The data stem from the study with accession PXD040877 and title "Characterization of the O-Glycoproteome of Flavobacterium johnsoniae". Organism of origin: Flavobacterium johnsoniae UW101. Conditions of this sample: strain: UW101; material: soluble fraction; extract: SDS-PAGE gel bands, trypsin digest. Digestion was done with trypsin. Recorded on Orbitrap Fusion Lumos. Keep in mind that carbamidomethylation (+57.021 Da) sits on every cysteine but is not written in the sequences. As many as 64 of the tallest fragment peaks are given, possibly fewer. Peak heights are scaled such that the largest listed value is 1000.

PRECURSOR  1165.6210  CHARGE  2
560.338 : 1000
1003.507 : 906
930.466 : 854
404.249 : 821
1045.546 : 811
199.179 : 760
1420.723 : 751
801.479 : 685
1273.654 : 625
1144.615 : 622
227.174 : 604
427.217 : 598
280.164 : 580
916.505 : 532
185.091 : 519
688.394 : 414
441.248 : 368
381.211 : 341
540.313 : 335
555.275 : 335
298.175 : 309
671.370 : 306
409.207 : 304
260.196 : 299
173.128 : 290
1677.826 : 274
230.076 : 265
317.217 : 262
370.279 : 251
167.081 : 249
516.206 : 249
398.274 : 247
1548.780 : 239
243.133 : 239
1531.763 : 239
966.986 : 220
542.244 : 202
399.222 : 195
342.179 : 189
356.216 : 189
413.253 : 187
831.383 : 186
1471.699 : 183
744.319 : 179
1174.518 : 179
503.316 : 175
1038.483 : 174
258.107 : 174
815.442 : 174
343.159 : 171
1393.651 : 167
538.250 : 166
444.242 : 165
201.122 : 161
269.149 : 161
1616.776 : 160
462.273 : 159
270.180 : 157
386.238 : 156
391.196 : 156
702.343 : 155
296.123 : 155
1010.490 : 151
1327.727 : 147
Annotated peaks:
| m/z | ion |
|---|---|
| 260.196 | y(2) |
| 462.273 | y(4) |
| 1003.507 | y(9) |
| 1393.651 | y(12) |
| 966.986 | y(17)++ |
| 398.274 | b(4) |
| 1327.727 | b(12) |
| 370.279 | a(4) |
Putative peptide: KLGVPPFVVFQDPSLEDMALK
ID confidence: 0.90
Modifications: none
Chemical formula: C109H172N24O30S
Monoisotopic mass: 2329.2392 Da
Protein: DNA helicase RecQ (Fjoh_0281, A5FNA4)
Position in protein: 554-574
Order not fixed by the main ion series: K1-V4, P5-V9, F10-D12, P13-D17, M18-A19, L20-K21